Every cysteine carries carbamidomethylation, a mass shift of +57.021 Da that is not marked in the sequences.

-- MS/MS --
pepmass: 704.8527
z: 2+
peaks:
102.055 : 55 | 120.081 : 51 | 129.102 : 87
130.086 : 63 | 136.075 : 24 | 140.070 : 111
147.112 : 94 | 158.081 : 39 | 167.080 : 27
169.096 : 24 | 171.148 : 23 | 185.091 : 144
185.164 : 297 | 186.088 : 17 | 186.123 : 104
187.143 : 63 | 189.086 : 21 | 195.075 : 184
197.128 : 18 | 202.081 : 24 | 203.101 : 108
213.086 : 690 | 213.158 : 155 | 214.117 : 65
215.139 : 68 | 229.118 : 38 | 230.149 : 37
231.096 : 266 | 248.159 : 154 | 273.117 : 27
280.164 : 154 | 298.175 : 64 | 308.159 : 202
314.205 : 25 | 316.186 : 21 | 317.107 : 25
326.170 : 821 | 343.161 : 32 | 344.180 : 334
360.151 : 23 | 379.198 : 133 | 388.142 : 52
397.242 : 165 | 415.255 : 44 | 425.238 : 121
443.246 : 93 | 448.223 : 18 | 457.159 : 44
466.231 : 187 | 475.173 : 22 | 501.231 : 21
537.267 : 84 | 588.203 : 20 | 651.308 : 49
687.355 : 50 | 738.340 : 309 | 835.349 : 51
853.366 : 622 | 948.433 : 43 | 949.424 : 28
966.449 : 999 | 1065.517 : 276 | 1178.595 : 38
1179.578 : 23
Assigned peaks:
mz,ion
102.055,a1
129.102,y1-18
130.086,y1-17
147.112,y1
185.164,internal LV-28
186.088,internal NA
187.143,internal TL-28
197.128,internal TL-18
202.081,internal SN
203.101,a2
213.086,b2-18
213.158,internal LV
215.139,internal TL
229.118,internal LD
230.149,y2-18
231.096,b2
248.159,y2
273.117,internal SNA
314.205,internal TLV
316.186,a3
317.107,internal DSN
326.170,b3-18
344.180,b3
360.151,internal SNAS
379.198,y3
388.142,internal DSNA
415.255,a4
425.238,b4-18
443.246,b4
448.223,y4-18
466.231,y4
537.267,y5
651.308,y6
738.340,y7
835.349,y8-18
853.366,y8
948.433,y9-18
949.424,y9-17
966.449,y9
1065.517,y10
1178.595,y11
What it could be:
1. ETLVLDSNASMTK: firm
Mods: none
Chemical formula: C58H101N15O23S
Error: -0.5 ppm
Explained intensity: 81%
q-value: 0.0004
Observed mass: 1407.691 Da
Order not shown by the fragments: E1-T2

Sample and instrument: Enzyme: trypsin. Analysis was carried out on Q Exactive. Fragment m/z values are singly charged equivalents where a charge could be assigned, and as recorded otherwise.